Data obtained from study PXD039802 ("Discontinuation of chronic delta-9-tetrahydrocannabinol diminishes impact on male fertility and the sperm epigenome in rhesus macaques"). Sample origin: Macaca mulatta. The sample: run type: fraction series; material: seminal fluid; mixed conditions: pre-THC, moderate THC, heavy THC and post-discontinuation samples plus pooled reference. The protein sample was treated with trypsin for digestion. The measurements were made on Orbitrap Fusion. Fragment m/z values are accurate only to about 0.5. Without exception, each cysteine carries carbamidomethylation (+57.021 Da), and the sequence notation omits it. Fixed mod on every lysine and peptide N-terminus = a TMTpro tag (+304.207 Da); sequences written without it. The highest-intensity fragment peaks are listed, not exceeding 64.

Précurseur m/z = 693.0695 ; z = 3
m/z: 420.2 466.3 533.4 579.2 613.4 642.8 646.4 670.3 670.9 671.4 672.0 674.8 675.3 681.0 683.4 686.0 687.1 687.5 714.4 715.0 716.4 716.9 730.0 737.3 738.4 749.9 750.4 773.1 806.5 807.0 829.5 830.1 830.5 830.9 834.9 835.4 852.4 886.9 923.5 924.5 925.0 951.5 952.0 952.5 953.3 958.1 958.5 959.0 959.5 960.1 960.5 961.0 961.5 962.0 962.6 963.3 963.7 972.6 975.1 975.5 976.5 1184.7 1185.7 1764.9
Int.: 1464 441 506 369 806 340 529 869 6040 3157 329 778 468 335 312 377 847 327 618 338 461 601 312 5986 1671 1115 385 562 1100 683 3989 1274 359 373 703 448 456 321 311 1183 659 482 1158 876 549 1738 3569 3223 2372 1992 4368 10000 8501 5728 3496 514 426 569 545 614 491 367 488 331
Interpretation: DLLFKDSAIGFSR - 0.99
Formula: C83[13C]14H155N19[15N]4O26
Precursor error: +0.1 ppm
Explained intensity: 31%
Bonds covered: 11 of 12
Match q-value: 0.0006
Observed mass: 2076.187 Da
Annotated peaks:
b6++: 670.9
y7+: 737.3
y12++: 829.5
y7+ iso1: 738.4
b1+: 420.2
b12++: 952.0
b8++: 749.9
b9++: 806.5
prec-H2O+++: 687.1
b5++: 613.4
b10++: 834.9
b7++: 714.4
y11++: 773.1
b3+: 646.4
b2+: 533.4
y10++: 716.4
y8+: 852.4
y4+: 466.3
y5+: 579.2
y9++: 642.8